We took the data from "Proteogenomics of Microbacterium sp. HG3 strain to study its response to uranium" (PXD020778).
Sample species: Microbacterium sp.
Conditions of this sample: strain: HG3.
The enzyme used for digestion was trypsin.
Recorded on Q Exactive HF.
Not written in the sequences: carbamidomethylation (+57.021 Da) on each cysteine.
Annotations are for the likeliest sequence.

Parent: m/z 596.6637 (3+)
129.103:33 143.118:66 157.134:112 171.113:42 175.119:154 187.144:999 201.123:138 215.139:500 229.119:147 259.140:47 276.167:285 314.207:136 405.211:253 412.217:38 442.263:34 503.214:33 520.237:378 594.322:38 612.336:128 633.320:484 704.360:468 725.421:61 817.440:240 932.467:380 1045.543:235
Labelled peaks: 175.12 y1, 276.17 y2, 405.21 y3, 520.24 y4, 633.32 y5, 704.36 y6, 817.44 y7, 932.47 y8, 1045.54 y9, 215.14 b2, 314.21 b3, 442.26 b5, 259.14 y2-NH3, 503.21 y4-NH3, 612.34 b7-H2O, 725.42 b8-H2O, 187.14 a2, 143.12 internal VA-CO, 171.11 internal VA, 201.12 internal LD-CO, 229.12 internal LD
Suggested sequence: TLVAGSTILDLALDETR
ID confidence: 99%
Formula: C77H134N20O28 | Calculated monoisotopic mass: 1786.9676 Da | Share of listed intensity explained: 96% | Cleavages seen: 12 of 16 | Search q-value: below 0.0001 | Neutral mass: 1786.969 Da | Order taken from the database: T1-L2, A4-G5, S6-I8